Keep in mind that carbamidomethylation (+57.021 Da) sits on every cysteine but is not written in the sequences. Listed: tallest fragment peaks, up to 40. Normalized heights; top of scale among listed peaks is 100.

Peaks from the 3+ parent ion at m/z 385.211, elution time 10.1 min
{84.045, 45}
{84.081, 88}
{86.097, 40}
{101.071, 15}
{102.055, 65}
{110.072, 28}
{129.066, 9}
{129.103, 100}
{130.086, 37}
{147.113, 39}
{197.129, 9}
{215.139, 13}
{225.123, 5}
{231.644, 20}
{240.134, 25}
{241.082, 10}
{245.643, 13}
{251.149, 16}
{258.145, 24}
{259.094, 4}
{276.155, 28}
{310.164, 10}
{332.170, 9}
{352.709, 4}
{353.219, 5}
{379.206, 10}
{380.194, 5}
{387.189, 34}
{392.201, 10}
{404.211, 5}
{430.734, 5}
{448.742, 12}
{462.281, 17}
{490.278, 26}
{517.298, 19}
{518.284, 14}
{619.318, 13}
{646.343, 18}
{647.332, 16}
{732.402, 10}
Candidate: Q[Deamidated]KLHELQEK, high, 95%
Mods: deamidation on Q1
Elemental formula: C50H84N14O17
Calculated mass: 1152.6139 Da
Bond coverage: 7 of 8
Protein: Apolipoprotein A-I (APOA1, P02647)
Position in protein: 156-164
Precursor neutral mass: 1152.611 Da
Residues whose order the peaks leave open: Q1-K2
Peak assignments: 147.113 = y1; 276.155 = y2; 404.211 = y3; 517.298 = y4; 646.343 = y5; 392.201 = y6++; 448.742 = y7++; 258.145 = b2; 129.103 = y1-H2O; 130.086 = y1-NH3; 387.189 = y3-NH3; 240.134 = b2-H2O; 353.219 = b3-H2O; 490.278 = b4-H2O; 245.643 = b4-H2O++; 619.318 = b5-H2O; 310.164 = b5-H2O++; 732.402 = b6-H2O; 430.734 = b7-H2O++; 102.055 = a1; 379.206 = p-H2O+++; 251.149 = int LH; 380.194 = int LHE; 84.045 = Imm-E-H2O; 84.081 = Imm-K-NH3; 86.097 = Imm-L/I; 101.071 = Imm-Q; 110.072 = Imm-H

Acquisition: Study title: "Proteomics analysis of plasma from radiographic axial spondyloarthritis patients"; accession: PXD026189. The specimen is from Homo sapiens. The sample: material: depleted plasma; treatment: adalimumab; clinical group: axial spondyloarthritis, non-responder. The proteins were cleaved with trypsin. Acquired on Q Exactive HF.